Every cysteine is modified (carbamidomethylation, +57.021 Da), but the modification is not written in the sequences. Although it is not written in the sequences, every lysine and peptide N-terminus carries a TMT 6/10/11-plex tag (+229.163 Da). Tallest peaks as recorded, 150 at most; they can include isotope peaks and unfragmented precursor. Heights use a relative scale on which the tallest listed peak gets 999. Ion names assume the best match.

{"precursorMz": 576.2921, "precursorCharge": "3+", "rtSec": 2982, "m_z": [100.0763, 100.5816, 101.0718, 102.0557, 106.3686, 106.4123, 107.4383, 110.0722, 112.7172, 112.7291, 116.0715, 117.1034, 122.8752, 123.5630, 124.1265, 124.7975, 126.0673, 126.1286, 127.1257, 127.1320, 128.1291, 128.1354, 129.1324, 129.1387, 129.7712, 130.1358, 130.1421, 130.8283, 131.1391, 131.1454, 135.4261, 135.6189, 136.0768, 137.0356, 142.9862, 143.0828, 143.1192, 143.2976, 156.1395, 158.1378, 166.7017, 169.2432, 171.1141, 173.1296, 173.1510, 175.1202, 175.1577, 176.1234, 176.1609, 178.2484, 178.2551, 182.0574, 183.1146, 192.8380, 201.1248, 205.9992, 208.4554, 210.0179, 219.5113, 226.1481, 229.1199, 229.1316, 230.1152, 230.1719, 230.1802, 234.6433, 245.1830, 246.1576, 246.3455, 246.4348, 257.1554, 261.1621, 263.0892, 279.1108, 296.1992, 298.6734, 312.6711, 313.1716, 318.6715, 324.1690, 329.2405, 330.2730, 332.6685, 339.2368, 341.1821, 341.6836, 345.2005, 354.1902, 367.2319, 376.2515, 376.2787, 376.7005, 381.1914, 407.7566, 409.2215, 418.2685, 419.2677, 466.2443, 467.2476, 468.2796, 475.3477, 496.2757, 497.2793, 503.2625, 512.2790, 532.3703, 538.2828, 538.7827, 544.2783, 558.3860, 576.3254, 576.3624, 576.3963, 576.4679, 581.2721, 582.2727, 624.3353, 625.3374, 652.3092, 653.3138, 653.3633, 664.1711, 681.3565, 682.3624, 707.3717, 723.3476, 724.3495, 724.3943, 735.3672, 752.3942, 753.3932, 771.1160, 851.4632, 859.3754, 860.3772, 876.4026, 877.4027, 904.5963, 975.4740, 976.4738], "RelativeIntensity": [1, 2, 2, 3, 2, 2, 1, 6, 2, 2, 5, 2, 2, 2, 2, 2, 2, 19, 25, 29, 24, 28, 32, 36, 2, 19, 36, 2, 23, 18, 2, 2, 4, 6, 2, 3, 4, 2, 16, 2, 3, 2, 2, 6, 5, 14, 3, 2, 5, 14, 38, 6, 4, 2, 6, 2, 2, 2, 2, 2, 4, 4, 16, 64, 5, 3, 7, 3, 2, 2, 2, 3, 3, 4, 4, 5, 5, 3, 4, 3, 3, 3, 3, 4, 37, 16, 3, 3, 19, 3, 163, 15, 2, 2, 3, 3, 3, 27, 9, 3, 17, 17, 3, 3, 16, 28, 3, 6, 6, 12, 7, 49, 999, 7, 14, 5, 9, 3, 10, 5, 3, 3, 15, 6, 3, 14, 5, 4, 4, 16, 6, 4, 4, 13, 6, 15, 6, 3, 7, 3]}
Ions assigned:
mz,ion
175.1202,y1
246.1576,y2
409.2215,y3
466.2443,y4
581.2721,y5
652.3092,y6
723.3476,y7
876.4026,y8
975.4740,y9
367.2319,b1
496.2757,b2
624.3353,b3
312.6711,b3²⁺
681.3565,b4
341.1821,b4²⁺
752.3942,b5
376.7005,b5²⁺
851.4632,b6
538.2828,b8²⁺
229.1316,y2-NH3
859.3754,y8-NH3
332.6685,b4-NH3²⁺
735.3672,b5-NH3
339.2368,a1
468.2796,a2
653.3633,a4
724.3943,a5
324.1690,int. AVH(+15.99)
381.1914,int. GAVH(+15.99)
101.0718,imm Q
102.0557,imm E
110.0722,imm H
136.0768,imm Y
230.1719,cleaved tag
126.1286,reporter ion
127.1257,reporter ion
127.1320,reporter ion
128.1291,reporter ion
128.1354,reporter ion
129.1324,reporter ion
129.1387,reporter ion
130.1358,reporter ion
130.1421,reporter ion
131.1391,reporter ion
131.1454,reporter ion
176.1234,y1 13C
313.1716,b3²⁺ 13C
341.6836,b4²⁺ 13C
467.2476,y4 13C
497.2793,b2 13C
582.2727,y5 13C
625.3374,b3 13C
653.3138,y6 13C
682.3624,b4 13C
724.3495,y7 13C
753.3932,b5 13C
860.3772,y8-NH3 13C
877.4027,y8 13C
976.4738,y9 13C
Call: HEQGAVH(+15.99)AADGYAR
P(correct): 90%
Lower-ranked matches: n/a
Mods: oxidation on H7; Calculated mass: 1725.8386 Da; Mass error: +9.2 ppm; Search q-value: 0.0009

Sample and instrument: The sample analysed here came from Desulfitobacterium hafniense DCB-2. Cleaved with trypsin. The instrument was Orbitrap Fusion Lumos, and the fragmentation method was HCD.